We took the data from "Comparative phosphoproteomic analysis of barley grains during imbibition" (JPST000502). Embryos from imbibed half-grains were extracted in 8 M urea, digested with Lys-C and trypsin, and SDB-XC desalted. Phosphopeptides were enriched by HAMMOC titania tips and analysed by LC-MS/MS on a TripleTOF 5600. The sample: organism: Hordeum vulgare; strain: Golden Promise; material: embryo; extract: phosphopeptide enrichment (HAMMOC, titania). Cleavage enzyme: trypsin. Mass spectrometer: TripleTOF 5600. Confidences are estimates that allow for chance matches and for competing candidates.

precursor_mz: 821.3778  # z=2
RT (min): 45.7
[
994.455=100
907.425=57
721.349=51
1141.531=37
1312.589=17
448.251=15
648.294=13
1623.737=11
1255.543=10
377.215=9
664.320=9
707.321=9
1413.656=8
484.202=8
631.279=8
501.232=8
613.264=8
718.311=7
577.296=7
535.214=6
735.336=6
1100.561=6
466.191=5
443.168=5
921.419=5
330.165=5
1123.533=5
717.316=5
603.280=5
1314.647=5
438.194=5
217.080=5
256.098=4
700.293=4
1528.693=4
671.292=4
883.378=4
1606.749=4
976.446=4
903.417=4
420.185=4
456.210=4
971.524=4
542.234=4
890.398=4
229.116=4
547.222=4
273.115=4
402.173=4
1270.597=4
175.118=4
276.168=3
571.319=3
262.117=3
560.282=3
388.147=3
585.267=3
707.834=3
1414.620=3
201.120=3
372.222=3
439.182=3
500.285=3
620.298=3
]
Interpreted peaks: {"y1": 175.118, "y2": 276.168, "y3": 377.215, "y4": 448.251, "y5": 577.296, "y6": 664.320, "y7": 721.349, "y8": 907.425, "y9": 994.455, "y10": 1141.531, "y12": 1312.589, "y13": 1413.656, "y13^2": 707.321, "y14": 1528.693, "b2": 229.116, "b3": 330.165, "b5": 501.232, "b6": 648.294, "b7": 735.336, "b8": 921.419, "y8-NH3": 890.398, "y9-H2O": 976.446, "y10-H2O": 1123.533, "b5-NH3": 484.202, "b6-NH3": 631.279, "b7-H2O": 717.316, "b7-NH3": 718.311, "b8-H2O": 903.417, "a2": 201.120, "DT internal": 217.080, "NF internal": 262.117, "DTGN internal": 388.147, "TGNF internal": 420.185}
Candidate: LDTGNFSWGSEATTR - secure, 99%
Molecular formula: C70H104N20O26 | Calculated mass: 1640.7431 Da | Backbone bonds with an ion: 13 of 14 | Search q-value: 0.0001 | Order not fixed by the main ion series: G4-N5